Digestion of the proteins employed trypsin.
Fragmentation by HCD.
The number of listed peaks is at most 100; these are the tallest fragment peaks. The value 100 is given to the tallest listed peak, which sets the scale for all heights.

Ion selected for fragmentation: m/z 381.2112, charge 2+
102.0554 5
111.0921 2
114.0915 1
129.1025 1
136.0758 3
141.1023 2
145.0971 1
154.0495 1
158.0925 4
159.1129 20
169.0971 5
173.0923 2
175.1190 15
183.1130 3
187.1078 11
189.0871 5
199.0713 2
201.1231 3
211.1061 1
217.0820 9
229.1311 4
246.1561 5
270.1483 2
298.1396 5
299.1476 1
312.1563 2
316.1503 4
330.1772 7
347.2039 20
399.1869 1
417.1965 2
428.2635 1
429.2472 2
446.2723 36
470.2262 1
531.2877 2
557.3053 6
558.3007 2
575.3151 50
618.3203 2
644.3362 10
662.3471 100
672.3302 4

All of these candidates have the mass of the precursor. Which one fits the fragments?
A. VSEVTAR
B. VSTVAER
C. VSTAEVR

VSEVTAR, choice A. Matches among the b and y ions: 8 for A, 4 for B and 4 for C.

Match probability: 0.99
Explained peaks: 102.0554 -> Imm-E; 145.0971 -> internal TA-28; 158.0925 -> y1-17; 159.1129 -> a2; 169.0971 -> b2-18; 173.0923 -> internal TA; 175.1190 -> y1; 183.1130 -> internal VT-18; 187.1078 -> b2; 189.0871 -> internal SE-28; 199.0713 -> internal SE-18; 201.1231 -> internal VT; 217.0820 -> internal SE; 229.1311 -> y2-17; 246.1561 -> y2; 298.1396 -> b3-18; 316.1503 -> b3; 330.1772 -> y3-17; 347.2039 -> y3; 417.1965 -> internal SEVT; 428.2635 -> y4-18; 429.2472 -> y4-17; 446.2723 -> y4; 557.3053 -> y5-18; 575.3151 -> y5; 644.3362 -> y6-18; 662.3471 -> y6